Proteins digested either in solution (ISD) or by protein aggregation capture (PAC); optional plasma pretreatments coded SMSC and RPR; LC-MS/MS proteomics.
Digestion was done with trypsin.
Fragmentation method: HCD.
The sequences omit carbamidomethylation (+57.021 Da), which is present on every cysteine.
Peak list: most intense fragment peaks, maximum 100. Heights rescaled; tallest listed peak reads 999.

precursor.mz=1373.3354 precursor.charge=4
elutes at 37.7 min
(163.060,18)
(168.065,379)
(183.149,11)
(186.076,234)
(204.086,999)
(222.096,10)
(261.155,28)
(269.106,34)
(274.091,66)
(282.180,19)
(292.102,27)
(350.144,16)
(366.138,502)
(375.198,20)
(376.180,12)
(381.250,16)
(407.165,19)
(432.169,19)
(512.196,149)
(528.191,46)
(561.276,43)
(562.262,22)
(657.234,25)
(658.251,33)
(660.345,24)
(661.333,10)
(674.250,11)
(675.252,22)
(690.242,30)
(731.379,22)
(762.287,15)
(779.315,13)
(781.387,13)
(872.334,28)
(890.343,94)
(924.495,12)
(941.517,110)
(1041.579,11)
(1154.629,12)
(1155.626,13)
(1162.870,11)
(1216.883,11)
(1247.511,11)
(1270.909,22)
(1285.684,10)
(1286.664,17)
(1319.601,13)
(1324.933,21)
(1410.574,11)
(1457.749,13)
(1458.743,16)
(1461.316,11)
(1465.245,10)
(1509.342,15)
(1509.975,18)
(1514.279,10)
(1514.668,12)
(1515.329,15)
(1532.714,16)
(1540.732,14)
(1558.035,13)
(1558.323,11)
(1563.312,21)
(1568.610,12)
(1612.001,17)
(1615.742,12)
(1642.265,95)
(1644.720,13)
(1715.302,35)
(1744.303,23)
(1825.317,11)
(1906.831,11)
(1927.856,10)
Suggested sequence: MHYDQSQPPYYNVTAMNVPIAVWNGGK carrying about 2409 Da of N-glycan of unsettled composition, taking the precursor as the M+1 isotope peak 0.90
Ion assignments: {"oxonium HexNAc-2H2O": 168.065, "oxonium HexNAc-H2O": 186.076, "oxonium HexNAc": 204.086, "y3": 261.155, "b2": 269.106, "oxonium NeuAc-H2O": 274.091, "int PIA": 282.180, "oxonium NeuAc": 292.102, "oxonium HexHexNAc": 366.138, "y4": 375.198, "int VPIA": 381.250, "b3": 432.169, "oxonium HexHexNAcFuc": 512.196, "oxonium Hex2HexNAc": 528.191, "y5": 561.276, "oxonium HexHexNAcNeuAc": 657.234, "y6": 660.345, "b5": 675.252, "y7": 731.379, "b6": 762.287, "b7-H2O": 872.334, "b7": 890.343, "y9-NH3": 924.495, "y9": 941.517, "y11": 1154.629, "y11+i": 1155.626, "Y2^3": 1162.870, "Y3^3": 1216.883, "b10": 1247.511, "Y4^3": 1270.909, "b11": 1410.574, "y14": 1457.749, "y14+i": 1458.743, "Y0^2": 1540.732, "Y1^2": 1642.265, "Y1+Fuc^2": 1715.302}